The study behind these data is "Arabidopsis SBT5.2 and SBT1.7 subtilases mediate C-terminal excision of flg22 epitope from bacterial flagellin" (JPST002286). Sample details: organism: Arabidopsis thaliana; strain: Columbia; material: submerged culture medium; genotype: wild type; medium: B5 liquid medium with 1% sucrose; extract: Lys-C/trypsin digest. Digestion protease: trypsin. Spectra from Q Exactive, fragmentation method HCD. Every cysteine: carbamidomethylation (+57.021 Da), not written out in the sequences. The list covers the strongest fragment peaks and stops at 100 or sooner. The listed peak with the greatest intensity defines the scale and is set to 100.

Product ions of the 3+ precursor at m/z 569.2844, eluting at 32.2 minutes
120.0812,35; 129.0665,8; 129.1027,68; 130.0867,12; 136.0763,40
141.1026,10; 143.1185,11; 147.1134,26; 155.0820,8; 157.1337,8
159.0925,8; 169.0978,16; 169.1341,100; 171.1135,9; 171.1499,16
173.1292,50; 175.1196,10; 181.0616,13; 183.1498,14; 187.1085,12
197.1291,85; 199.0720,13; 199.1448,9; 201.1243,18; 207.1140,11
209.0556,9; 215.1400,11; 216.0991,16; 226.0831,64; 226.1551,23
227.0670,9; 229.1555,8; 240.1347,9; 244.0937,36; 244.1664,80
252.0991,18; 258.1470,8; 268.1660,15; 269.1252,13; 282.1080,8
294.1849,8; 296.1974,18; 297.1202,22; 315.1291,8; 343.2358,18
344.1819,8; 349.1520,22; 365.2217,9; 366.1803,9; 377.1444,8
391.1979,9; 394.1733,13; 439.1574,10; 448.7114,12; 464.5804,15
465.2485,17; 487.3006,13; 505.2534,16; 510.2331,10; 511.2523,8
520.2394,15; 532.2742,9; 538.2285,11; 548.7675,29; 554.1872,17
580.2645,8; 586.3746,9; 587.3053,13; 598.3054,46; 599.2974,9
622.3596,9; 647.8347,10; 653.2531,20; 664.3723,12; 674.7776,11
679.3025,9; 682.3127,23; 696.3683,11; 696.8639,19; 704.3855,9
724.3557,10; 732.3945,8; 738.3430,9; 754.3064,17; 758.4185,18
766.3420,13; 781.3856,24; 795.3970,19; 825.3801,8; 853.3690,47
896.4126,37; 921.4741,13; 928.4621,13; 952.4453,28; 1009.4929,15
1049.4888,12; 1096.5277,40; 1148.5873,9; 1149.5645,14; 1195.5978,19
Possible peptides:
1. ENAPVVSIDGHEDVPK 0.99
Modifications: none
Molecular formula: C73H116N20O27
Intensity explained: 43%
Order not shown by the fragments: E1-N2, E12-D13
Labelled peaks: [(129.1027, "y1-H2O"), (130.0867, "y1-NH3"), (147.1134, "y1"), (216.0991, "a2"), (226.0831, "b2-H2O"), (226.1551, "y2-H2O"), (227.0670, "b2-NH3"), (244.0937, "b2"), (244.1664, "y2"), (268.1660, "int. APV"), (296.1974, "int. PVV"), (297.1202, "b3-H2O"), (315.1291, "b3"), (343.2358, "y3"), (391.1979, "y7²⁺"), (394.1733, "b4-H2O"), (439.1574, "int. DGHE"), (448.7114, "y8²⁺"), (464.5804, "y13³⁺"), (505.2534, "y9²⁺"), (511.2523, "b5"), (548.7675, "y10²⁺"), (587.3053, "y5"), (598.3054, "y11²⁺"), (647.8347, "y12²⁺"), (682.3127, "b13²⁺"), (696.3683, "y13²⁺"), (696.8639, "y13²⁺ isotope"), (724.3557, "y6"), (781.3856, "y7"), (896.4126, "y8"), (1009.4929, "y9"), (1096.5277, "y10"), (1195.5978, "y11")]